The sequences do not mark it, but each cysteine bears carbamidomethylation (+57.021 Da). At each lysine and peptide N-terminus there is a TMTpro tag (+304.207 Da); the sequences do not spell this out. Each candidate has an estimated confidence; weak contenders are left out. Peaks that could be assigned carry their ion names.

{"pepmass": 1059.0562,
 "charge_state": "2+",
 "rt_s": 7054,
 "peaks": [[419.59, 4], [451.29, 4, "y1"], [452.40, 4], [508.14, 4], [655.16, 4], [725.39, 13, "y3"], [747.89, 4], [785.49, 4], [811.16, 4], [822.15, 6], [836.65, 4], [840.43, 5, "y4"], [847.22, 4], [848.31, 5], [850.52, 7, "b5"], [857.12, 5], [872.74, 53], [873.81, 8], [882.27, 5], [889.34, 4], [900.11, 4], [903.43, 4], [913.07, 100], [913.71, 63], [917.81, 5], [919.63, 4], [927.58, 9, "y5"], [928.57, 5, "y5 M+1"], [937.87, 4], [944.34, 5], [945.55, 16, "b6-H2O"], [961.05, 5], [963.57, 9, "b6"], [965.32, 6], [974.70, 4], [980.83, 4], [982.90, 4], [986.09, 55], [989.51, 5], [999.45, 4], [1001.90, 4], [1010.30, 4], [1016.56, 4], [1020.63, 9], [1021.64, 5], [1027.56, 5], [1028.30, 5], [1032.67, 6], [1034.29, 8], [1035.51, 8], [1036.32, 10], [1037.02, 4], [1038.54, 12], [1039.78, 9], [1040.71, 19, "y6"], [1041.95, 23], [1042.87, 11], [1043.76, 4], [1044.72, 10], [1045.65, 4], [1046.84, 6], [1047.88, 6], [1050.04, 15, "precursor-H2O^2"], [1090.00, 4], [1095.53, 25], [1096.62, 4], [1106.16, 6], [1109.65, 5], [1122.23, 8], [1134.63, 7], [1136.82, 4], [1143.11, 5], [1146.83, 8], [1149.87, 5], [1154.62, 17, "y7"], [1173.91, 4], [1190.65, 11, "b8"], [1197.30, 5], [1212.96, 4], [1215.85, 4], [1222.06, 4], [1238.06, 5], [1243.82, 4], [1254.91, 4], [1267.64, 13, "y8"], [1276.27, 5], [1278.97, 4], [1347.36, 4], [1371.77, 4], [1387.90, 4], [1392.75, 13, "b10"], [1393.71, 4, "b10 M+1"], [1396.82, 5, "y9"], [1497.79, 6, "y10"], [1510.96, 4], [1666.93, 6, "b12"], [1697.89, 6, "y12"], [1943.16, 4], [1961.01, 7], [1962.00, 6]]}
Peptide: DSLTEINLSDCNK (very strong, 99%)
Modifications: only the fixed ones; Theoretical neutral mass: 2116.0967 Da; Precursor mass error: +0.5 ppm; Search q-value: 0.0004; Protein: Lysine-specific demethylase 2B (KDM2B, Q8NHM5); Position in protein: 1268-1280; Taxon: Homo sapiens; Precursor neutral mass: 2116.098 Da; Stretches of unproven order: S2-L3, C11-N12

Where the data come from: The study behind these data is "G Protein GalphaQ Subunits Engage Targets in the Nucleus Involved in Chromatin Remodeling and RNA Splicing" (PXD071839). The analysed material came from Homo sapiens. Conditions of this sample: strain: HEK293A; material: cells; extract: streptavidin pulldown of biotinylated proteins; multiplexed conditions: Galphaq(Q209L)-TurboID, Galphaq(wild type)-TurboID, TurboID-CaaX control. The digesting enzyme was trypsin. The peptide ions were fragmented by CID; the mass spectrometer was Orbitrap Fusion. The fragment scans are low resolution (about ±0.5 m/z).